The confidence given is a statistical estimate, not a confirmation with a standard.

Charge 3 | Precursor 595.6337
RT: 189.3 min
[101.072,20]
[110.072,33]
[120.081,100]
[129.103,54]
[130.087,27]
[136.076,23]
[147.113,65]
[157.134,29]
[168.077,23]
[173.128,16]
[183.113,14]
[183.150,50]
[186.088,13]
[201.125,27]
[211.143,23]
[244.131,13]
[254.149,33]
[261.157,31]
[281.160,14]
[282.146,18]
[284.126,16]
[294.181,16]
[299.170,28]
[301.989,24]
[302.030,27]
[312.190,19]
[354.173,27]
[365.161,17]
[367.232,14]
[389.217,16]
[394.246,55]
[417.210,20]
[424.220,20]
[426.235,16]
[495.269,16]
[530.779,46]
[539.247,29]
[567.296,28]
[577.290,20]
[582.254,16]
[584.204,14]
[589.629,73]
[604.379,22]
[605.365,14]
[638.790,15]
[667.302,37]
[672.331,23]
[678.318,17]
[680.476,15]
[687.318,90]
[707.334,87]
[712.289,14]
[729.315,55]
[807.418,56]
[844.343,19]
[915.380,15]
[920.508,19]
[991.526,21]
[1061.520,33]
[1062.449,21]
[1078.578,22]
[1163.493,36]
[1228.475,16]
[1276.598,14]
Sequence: QGLLPLTFADPADYNK with a sodium ion in place of a proton (+21.982 Da); the site is not settled
Match probability: 90%
Other possibilities: -
From protein: Aconitate hydratase, mitochondrial (ACO2, Q99798)
Protein positions: 702-717
Precursor neutral mass: 1783.879 Da
Annotation: 147.11 is y1 | 261.16 is y2 | 424.22 is y3 | 539.25 is y4 | 707.33 is y6 | 354.17 is y6^2+ | 844.34 is y7 | 915.38 is y8 | 1062.45 is y9 | 1163.49 is y10 | 582.25 is y10^2+ | 1276.60 is y11 | 638.79 is y11^2+ | 687.32 is y12^2+ | 186.09 is b2 | 299.17 is b3 | 129.10 is y1-H2O | 130.09 is y1-NH3 | 244.13 is y2-NH3 | 678.32 is y12-H2O^2+ | 168.08 is b2-H2O | 281.16 is b3-H2O | 282.15 is b3-NH3 | 394.25 is b4-H2O | 604.38 is b6-H2O | 605.37 is b6-NH3 | 1061.52 is b10-NH3 | 101.07 is a1 | 589.63 is p-H2O^3+ | 183.15 is int LP-CO | 211.14 is int LP | 284.13 is int PAD | 294.18 is int PLT-H2O | 312.19 is int PLT | 667.30 is int PLTFAD[Cation:Na] | 120.08 is imm(F) | 136.08 is imm(Y)

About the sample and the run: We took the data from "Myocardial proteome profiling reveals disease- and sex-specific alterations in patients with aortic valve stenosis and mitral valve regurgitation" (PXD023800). The sample comes from Homo sapiens. Protease used: trypsin. Fragmentation used: HCD.